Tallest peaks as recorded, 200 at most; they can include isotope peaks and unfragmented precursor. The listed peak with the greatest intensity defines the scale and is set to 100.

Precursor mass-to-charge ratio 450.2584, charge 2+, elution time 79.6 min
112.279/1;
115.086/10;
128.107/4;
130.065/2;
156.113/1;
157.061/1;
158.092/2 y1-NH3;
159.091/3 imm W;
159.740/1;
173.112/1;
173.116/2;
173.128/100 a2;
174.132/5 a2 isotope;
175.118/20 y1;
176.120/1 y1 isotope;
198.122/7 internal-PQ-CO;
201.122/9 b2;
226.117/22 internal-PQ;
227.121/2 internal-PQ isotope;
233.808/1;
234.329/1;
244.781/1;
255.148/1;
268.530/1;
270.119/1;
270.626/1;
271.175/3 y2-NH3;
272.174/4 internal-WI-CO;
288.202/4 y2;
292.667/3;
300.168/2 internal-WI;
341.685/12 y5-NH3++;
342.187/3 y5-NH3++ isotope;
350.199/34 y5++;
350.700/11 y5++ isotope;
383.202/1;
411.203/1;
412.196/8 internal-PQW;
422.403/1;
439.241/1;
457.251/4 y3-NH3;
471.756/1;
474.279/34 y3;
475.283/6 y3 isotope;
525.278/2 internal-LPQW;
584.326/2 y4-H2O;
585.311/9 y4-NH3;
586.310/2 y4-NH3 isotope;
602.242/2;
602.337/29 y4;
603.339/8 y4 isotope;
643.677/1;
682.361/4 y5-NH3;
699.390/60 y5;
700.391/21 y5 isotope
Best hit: SLPQWIR
Probability correct: 50%
Alternatives: SLPQWLR, 50%
I/L variants: identical fragment masses.

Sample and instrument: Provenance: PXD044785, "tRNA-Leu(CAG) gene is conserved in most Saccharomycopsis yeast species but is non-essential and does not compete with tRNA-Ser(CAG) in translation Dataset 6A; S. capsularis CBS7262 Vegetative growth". The sample originates from Saccharomycopsis capsularis. Sample details: strain: CBS7262; material: cells; time: vegetative growth, 3 days; medium: YPD agar. Digestion enzyme: trypsin. Recorded with HCD fragmentation (instrument: Q Exactive).